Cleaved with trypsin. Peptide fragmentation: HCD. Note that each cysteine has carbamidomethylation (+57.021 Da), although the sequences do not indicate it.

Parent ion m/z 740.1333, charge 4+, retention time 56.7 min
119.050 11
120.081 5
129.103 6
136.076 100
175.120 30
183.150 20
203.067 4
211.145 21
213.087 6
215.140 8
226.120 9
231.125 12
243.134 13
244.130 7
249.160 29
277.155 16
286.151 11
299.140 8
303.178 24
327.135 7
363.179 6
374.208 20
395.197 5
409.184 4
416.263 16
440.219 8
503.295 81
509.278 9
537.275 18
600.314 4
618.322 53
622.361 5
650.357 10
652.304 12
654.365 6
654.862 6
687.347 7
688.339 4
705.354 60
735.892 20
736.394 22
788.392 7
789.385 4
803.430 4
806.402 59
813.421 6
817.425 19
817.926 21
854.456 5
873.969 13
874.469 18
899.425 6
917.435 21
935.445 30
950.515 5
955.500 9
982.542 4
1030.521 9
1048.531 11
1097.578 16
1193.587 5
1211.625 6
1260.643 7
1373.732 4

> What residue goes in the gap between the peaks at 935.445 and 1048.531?
The spacing comes out at 113.086. That corresponds to leucine or isoleucine (L/I), residue mass 113.084.

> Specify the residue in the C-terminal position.
R = arginine.

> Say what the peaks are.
{"175.120": "y1 +R", "303.178": "y2 +Q", "416.263": "y3 +L", "503.295": "y4 +S", "618.322": "y5 +D", "705.354": "y6 +S", "806.402": "y7 +T", "935.445": "y8 +E", "1048.531": "y9 +L", "244.130": "b2 +DK", "537.275": "b5 +HGV", "652.304": "b6 +D", "950.515": "b9 +KGL", "1097.578": "b10 +F", "654.365": "b12++ +PL", "735.892": "b13++ +Y", "817.425": "b14++ +Y", "873.969": "b15++ +L", "955.500": "b16++ +Y", "286.151": "y2-NH3", "600.314": "y5-H2O", "687.347": "y6-H2O", "788.392": "y7-H2O", "917.435": "y8-H2O", "1030.521": "y9-H2O", "1193.587": "y10-H2O", "226.120": "b2-H2O", "363.179": "b3-H2O", "183.150": "internal-PL-CO", "203.067": "internal-SD", "211.145": "internal-PL", "215.140": "internal-LE-CO", "243.134": "internal-LE", "249.160": "internal-LY-CO", "277.155": "internal-LY", "299.140": "internal-YY-CO", "327.135": "internal-YY", "374.208": "internal-PLY", "409.184": "internal-HGVD", "440.219": "internal-LYY", "650.357": "internal-PLYYL", "813.421": "internal-PLYYLY", "120.081": "immonium F", "136.076": "immonium Y", "654.862": "b12++ iso1", "736.394": "b13++ iso1", "817.926": "b14++ iso1", "874.469": "b15++ iso1"}

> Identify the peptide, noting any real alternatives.
DKHGVDKGLFPLYYLYLETSDSLQR [confident, 99%]

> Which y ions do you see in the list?
y1, y2, y3, y4, y5, y6, y7, y8 and y9.